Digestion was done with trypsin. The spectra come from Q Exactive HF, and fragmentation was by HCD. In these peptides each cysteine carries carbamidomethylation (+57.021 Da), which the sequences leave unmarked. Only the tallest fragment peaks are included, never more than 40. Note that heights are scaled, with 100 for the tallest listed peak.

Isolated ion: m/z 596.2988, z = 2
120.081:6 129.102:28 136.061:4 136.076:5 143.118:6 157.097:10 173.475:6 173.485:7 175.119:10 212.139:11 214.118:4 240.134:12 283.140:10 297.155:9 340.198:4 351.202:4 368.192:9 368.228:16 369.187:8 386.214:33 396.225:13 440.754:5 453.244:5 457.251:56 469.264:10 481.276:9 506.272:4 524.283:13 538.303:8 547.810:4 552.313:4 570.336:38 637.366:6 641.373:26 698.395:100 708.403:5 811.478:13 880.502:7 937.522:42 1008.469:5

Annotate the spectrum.
y1 175.119
y3 386.214
y4 457.251
y5 570.336
y6 641.373
y7 698.395
y8 811.478
b2 157.097
b3 214.118
y3-NH3 369.187
y9-H3PO4 880.502
y9-H3PO4++ 440.754
y10-H3PO4 937.522
y10-H3PO4++ 469.264
b4-H3PO4 283.140
b5-H3PO4 396.225
b6-H3PO4 453.244
b7-H3PO4 524.283
b8-H3PO4 637.366
b9-H3PO4 708.403
a2 129.102

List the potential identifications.
#1 GVGS(ph)LGAIAPNR (99%)

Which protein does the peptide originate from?
Large ribosomal subunit protein uL3 (rplC, T0D820), residues 141 to 152.